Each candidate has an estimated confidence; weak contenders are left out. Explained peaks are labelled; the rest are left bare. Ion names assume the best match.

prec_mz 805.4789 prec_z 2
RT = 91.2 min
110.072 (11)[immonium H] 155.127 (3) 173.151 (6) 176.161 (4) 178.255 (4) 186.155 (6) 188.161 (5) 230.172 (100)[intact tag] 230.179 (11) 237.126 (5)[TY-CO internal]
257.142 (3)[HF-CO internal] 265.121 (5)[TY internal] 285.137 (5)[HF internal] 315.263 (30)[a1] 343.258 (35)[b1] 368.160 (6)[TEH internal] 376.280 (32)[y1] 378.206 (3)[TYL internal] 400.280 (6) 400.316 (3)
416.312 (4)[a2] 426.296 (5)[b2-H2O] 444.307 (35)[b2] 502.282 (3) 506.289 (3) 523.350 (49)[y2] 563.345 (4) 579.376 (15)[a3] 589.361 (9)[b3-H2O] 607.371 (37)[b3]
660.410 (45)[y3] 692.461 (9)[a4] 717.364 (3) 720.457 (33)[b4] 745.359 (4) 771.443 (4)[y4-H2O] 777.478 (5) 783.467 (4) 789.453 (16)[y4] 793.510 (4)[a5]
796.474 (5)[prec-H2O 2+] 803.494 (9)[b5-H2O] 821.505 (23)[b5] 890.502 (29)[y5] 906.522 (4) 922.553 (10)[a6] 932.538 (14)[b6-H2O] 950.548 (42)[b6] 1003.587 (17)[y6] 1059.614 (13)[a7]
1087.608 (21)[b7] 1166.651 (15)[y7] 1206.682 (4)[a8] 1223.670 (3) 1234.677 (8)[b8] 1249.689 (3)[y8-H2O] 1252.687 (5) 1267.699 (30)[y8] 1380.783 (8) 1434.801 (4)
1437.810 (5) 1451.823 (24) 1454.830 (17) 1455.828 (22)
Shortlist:
1. (+229.16)-ITYLTEHFK(+229.16) | 99%
Formula: C71[13C]8H122N14[15N]2O19
Matched intensity: 82%
Backbone bonds with an ion: 8 of 8
Order not shown by the fragments: none

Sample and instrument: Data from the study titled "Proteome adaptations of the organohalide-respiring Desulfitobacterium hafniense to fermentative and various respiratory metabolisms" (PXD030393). Sample: Desulfitobacterium hafniense DCB-2. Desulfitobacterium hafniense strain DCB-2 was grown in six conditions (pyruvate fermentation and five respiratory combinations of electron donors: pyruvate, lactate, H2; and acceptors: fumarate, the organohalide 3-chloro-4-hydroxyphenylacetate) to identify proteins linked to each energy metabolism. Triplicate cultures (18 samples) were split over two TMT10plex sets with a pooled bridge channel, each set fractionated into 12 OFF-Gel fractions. Recorded for this sample: strain: DCB-2; material: cells; extract: OFF-Gel peptide fraction; fraction: 09. The digesting enzyme was trypsin. Data were collected with HCD fragmentation on Orbitrap Fusion Lumos.